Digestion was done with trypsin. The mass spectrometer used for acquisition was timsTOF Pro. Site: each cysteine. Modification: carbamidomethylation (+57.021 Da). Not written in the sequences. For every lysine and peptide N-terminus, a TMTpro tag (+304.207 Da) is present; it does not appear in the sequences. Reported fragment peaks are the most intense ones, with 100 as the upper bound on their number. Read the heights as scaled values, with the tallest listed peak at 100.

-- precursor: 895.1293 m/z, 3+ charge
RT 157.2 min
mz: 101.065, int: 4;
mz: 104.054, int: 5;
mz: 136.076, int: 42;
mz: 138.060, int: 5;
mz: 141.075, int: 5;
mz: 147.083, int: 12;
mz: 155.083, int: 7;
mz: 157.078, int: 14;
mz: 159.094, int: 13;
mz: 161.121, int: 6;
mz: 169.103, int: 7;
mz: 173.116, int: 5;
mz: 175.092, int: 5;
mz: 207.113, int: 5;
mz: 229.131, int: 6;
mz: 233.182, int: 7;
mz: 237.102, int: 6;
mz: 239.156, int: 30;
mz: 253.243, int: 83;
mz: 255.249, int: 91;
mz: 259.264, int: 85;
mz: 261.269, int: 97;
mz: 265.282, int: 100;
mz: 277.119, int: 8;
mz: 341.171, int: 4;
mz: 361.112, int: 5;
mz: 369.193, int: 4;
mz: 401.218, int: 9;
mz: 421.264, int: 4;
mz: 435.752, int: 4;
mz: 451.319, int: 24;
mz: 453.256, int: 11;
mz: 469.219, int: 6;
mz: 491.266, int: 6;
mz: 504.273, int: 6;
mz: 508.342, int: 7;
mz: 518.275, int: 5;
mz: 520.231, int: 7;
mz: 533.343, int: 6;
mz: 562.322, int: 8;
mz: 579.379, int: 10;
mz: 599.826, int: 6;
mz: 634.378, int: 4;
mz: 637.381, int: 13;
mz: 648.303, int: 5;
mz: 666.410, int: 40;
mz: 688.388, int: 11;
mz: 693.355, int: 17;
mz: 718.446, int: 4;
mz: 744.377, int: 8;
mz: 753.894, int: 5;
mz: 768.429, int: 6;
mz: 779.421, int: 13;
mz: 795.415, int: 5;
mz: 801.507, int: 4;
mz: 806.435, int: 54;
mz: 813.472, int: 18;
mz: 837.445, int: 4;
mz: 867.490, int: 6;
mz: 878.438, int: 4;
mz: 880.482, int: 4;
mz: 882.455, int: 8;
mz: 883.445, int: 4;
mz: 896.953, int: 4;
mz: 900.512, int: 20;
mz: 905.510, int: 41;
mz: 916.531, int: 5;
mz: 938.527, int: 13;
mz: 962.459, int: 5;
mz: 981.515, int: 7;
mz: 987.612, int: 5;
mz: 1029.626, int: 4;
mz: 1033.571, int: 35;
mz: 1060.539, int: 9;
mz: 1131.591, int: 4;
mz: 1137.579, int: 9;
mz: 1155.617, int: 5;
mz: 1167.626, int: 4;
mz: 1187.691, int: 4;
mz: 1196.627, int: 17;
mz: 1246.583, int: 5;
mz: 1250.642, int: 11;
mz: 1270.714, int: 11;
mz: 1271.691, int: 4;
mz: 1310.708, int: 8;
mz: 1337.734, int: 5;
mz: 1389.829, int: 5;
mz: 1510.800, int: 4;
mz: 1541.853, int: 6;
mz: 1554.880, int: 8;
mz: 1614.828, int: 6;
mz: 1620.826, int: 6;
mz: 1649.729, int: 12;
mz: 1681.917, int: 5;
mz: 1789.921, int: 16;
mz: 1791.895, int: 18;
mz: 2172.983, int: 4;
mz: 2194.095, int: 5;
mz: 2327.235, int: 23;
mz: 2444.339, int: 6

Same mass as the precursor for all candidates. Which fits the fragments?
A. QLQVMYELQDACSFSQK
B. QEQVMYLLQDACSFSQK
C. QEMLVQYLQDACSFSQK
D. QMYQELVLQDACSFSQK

C: QEMLVQYLQDACSFSQK.

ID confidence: confident
Fragment ions:
451.32	y1
579.38	y2
666.41	y3
813.47	y4
900.51	y5
1060.54	y6
1131.59	y7
744.38	y10 2+
562.32	b2
693.36	b3
806.44	b4
905.51	b5
1033.57	b6
1196.63	b7
104.05	immonium M
136.08	immonium Y